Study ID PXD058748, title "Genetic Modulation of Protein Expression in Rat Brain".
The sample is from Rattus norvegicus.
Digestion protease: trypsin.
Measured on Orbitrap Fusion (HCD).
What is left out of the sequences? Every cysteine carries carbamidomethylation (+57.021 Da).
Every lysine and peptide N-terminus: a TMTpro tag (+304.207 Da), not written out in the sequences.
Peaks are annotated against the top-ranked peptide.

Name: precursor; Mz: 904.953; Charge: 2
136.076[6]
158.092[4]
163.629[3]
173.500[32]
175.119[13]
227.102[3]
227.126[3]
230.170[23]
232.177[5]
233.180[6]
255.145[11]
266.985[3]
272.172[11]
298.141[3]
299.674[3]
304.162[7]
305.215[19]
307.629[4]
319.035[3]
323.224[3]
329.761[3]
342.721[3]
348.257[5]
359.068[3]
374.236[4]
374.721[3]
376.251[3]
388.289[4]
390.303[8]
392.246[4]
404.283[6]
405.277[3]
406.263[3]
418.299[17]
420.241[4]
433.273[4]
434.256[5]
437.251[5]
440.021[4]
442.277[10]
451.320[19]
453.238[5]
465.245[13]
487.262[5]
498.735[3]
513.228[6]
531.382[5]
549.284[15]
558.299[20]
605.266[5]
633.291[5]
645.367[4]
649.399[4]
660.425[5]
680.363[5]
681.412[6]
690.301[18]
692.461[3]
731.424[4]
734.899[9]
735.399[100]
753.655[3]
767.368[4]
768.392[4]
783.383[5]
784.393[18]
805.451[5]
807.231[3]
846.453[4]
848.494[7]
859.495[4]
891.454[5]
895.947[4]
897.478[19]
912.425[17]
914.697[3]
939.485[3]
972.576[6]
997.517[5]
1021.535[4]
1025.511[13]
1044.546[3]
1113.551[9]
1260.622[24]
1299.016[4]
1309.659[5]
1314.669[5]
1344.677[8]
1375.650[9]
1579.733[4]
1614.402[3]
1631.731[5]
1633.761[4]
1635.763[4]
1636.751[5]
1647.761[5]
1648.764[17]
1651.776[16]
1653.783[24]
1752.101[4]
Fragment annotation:
* 1260.622 = y12
* 558.299 = y6
* 305.215 = intact tag
* 897.478 = y9
* 784.393 = y8
* 912.425 = b5
* 549.284 = b2
* 1025.511 = b6
* 175.119 = y1
* 272.172 = y2
* 255.145 = y2-NH3
* 1113.551 = y11
* 1375.650 = y13
* 513.228 = internal PEAGAS
* 487.262 = y5
* 783.383 = b4
* 997.517 = a6
* 434.256 = b1
* 895.947 = p-H2O^2+
* 767.368 = y8-NH3
* 158.092 = y1-NH3
* 298.141 = internal PEA
* 406.263 = a1
Best candidate: EDFSELPEAGASPR - 0.99
Modified residues: only the fixed ones
Formula: C72[13C]7H122N18[15N]2O28
Theoretical neutral mass: 1807.8913 Da
Explained intensity: 30%
Cleavages seen: 10 of 13
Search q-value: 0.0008
Protein: Calmodulin-binding transcription activator 2 (Camta2, A6HG91)
Protein positions: 989-1002
Precursor neutral mass: 1807.891 Da
Stretches of unproven order: P7-E8, G10-S12